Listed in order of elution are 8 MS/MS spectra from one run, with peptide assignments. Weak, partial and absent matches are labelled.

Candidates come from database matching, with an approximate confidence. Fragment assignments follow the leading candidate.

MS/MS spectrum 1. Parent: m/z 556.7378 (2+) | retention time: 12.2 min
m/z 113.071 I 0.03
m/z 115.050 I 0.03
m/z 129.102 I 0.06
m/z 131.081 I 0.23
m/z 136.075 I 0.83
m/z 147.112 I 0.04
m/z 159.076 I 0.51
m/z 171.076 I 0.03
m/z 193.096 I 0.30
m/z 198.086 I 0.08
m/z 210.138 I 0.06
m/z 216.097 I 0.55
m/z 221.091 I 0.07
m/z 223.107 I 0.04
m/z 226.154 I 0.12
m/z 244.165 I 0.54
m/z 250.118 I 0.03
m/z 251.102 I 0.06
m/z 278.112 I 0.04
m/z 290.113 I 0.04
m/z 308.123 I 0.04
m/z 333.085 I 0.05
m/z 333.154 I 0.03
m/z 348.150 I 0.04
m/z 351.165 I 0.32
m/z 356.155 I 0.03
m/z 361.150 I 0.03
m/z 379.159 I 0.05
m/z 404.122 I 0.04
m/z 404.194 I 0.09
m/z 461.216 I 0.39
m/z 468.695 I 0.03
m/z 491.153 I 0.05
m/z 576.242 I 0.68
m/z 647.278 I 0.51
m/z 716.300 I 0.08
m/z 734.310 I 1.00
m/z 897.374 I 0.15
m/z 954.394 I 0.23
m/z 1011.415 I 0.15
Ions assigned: nothing assigned
Peptide call: no peptide assigned

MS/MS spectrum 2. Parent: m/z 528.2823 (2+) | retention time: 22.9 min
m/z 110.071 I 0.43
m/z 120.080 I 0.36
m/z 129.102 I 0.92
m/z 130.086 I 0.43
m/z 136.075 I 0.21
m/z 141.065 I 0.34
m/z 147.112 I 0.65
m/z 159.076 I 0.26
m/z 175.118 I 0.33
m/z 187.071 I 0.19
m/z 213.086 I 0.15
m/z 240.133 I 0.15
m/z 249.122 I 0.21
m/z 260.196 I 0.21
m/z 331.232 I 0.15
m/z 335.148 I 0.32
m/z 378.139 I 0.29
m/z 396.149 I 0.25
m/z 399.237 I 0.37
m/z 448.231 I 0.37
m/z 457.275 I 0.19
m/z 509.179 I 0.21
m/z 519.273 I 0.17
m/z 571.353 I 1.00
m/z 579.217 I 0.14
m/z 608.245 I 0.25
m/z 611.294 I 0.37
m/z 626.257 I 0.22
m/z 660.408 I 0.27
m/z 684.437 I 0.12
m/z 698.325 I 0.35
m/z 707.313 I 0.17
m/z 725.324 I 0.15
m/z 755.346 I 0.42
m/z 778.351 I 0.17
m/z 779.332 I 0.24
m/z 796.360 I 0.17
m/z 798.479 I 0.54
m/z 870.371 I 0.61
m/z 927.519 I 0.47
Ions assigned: y1 at 147.112 | y2 at 260.196 | y3 at 331.232 | y6 at 660.408 | y7++ at 399.237 | b3 at 396.149 | b5 at 626.257 | b6 at 725.324 | b7 at 796.360 | y1-H2O at 129.102 | y1-NH3 at 130.086 | b3-H2O at 378.139 | b4-H2O at 509.179 | b5-H2O at 608.245 | b6-H2O at 707.313 | b7-H2O at 778.351 | parent-H2O++ at 519.273 | immonium H at 110.071
Peptide call: EEHMVVALK
Confidence: firm
Intensity explained: 43%
Likely co-fragmented peptide: KENIPSVLR, 2+, precursor 528.31. Ions: y1 at 175.118 | y5 at 571.353 | y6 at 684.437 | y7 at 798.479 | y8 at 927.519

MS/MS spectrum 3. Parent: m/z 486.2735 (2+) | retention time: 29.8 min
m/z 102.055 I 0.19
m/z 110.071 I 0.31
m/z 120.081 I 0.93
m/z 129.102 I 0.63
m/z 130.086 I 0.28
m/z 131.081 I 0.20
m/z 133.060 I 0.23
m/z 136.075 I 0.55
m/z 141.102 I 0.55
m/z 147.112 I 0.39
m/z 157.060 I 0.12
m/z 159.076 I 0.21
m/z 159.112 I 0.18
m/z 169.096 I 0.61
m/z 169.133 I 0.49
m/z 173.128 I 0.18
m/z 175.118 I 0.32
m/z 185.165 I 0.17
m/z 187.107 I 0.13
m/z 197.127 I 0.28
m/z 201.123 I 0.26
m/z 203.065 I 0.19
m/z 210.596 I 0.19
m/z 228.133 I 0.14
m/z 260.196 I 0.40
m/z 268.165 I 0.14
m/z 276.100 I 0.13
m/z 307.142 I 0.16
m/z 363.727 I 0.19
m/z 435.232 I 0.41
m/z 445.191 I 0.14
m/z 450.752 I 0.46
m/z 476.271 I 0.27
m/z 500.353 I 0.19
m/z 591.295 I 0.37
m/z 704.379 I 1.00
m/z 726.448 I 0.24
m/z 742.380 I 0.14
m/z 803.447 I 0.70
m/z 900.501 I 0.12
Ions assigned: y1 at 147.112 | y2 at 260.196 | y4 at 476.271 | y5 at 591.295 | y6 at 704.379 | y7 at 803.447 | y8 at 900.501 | y8++ at 450.752 | b2 at 169.096 | b3 at 268.165 | y1-H2O at 129.102 | y1-NH3 at 130.086 | a2 at 141.102 | PV-CO internal at 169.133 | PV internal at 197.127 | DS internal at 203.065 | LDSE internal at 445.191 | immonium E at 102.055
Peptide call: APVLDSELK
Confidence: firm
Intensity explained: 56%

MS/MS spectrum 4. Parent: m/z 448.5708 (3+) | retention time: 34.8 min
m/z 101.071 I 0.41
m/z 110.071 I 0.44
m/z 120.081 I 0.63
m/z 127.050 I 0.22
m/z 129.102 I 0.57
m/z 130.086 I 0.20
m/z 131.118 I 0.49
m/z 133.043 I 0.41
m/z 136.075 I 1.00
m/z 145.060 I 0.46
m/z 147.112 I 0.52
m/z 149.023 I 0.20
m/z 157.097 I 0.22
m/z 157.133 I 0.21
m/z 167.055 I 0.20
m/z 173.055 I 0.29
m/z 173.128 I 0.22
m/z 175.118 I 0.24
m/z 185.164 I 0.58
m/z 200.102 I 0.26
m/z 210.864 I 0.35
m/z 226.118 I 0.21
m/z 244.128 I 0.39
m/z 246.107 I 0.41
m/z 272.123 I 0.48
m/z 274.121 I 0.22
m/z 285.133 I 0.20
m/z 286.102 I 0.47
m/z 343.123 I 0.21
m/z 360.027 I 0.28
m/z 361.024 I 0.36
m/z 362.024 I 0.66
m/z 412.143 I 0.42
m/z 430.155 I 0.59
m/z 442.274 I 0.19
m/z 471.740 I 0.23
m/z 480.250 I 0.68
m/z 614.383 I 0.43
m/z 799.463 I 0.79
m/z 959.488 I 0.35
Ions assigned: nothing assigned
Peptide call: no confident match

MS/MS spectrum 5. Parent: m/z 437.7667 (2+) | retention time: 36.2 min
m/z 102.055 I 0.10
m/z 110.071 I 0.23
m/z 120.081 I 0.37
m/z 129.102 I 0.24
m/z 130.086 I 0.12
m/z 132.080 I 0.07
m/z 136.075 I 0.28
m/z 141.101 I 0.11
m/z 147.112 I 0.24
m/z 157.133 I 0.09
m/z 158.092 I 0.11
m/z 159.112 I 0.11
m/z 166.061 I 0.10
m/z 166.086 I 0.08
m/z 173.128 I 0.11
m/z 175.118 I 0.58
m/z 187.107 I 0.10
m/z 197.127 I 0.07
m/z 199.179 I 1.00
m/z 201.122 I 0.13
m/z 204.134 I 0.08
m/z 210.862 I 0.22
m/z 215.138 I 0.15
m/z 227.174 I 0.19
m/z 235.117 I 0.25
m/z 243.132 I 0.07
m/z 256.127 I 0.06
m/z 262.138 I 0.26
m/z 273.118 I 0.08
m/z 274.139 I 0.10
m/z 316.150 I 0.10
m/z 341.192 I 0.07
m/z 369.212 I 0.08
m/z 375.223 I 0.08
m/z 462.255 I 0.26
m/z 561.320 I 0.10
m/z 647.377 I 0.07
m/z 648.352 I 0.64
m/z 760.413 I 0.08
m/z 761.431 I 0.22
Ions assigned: y1 at 147.112 | y2 at 262.138 | y3 at 375.223 | y4 at 462.255 | y5 at 561.320 | y6 at 648.352 | y7 at 761.431 | b2 at 227.174 | y1-H2O at 129.102 | y1-NH3 at 130.086 | a2 at 199.179 | SV-CO internal at 159.112 | LS-CO internal at 173.128 | SV internal at 187.107 | LS internal at 201.122 | SVS-H2O internal at 256.127 | SVS internal at 274.139 | SLD internal at 316.150
Peptide call: LLSVSLDK
Confidence: firm
Intensity explained: 55%

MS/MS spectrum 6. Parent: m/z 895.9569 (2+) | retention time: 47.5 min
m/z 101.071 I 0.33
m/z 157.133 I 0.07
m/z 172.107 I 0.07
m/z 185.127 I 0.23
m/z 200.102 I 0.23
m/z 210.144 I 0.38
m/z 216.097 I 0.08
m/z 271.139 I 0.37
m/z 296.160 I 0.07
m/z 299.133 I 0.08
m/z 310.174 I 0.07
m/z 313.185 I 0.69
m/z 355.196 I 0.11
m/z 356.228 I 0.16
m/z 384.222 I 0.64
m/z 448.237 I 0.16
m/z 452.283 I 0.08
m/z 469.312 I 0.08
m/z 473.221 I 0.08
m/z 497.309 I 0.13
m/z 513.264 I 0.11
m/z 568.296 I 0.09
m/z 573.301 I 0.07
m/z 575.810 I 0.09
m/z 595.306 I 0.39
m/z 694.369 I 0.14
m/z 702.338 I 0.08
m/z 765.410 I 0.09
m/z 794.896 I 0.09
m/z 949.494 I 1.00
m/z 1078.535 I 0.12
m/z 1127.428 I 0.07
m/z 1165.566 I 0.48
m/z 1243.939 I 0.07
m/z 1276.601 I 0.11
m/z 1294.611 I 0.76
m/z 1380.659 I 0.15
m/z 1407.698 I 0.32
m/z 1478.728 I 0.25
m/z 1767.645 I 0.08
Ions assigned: y9 at 1165.566 | y10 at 1294.611 | y11 at 1407.698 | y12 at 1478.728 | b2 at 185.127 | b3 at 313.185 | b4 at 384.222 | b5 at 497.309 | y10-H2O at 1276.601 | y13-H2O++ at 794.896 | b3-NH3 at 296.160 | a2 at 157.133 | a4 at 356.228 | a5 at 469.312 | AQ-CO internal at 172.107 | AQ internal at 200.102 | AQA internal at 271.139 | immonium Q at 101.071
Peptide call: LAQALEMENVM[+15.9949]LEKR
Confidence: fair
Not ruled out: LAQALEM[+15.9949]ENVMLEKR (speculative)

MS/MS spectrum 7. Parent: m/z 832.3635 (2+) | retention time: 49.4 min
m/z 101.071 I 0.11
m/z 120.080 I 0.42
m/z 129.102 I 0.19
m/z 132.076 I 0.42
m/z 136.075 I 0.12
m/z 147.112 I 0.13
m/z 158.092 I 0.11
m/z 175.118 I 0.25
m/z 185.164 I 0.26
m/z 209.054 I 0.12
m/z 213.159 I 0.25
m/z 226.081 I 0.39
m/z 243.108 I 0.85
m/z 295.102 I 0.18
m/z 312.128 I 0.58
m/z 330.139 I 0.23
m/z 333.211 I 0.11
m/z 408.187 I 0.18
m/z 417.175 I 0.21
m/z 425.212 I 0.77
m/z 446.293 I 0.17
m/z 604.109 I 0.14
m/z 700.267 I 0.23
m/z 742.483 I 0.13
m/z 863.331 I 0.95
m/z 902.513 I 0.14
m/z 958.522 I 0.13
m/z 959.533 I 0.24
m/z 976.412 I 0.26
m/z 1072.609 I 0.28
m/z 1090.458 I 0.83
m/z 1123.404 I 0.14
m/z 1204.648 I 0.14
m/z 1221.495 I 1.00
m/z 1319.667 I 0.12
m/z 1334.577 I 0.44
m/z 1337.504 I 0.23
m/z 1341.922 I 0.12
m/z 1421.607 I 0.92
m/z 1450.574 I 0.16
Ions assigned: nothing assigned
Peptide call: unknown

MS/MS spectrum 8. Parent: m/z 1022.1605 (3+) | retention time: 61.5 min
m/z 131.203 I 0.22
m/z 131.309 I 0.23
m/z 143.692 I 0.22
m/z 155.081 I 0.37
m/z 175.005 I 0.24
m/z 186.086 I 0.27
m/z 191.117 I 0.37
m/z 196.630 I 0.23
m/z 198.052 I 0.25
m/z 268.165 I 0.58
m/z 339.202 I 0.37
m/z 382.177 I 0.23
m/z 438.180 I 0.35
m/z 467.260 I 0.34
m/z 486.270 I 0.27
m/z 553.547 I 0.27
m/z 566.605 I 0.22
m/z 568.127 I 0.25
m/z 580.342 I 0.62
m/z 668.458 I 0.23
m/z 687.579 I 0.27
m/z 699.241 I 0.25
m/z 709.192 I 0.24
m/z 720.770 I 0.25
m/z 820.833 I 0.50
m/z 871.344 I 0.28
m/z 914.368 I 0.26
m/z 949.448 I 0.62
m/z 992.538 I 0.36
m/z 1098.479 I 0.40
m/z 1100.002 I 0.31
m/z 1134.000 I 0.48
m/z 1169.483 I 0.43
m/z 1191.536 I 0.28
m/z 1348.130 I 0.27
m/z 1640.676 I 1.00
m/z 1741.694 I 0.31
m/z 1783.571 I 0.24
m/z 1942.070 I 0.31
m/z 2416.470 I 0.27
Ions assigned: nothing assigned
Peptide call: no confident match

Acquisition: Organism of origin: Actinia fragacea. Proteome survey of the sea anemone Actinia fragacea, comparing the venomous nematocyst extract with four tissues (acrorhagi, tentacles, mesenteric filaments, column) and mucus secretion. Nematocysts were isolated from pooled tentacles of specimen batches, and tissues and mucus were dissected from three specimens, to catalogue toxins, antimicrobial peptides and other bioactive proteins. Digest: trypsin. Mass spectrometer used: Q Exactive HF.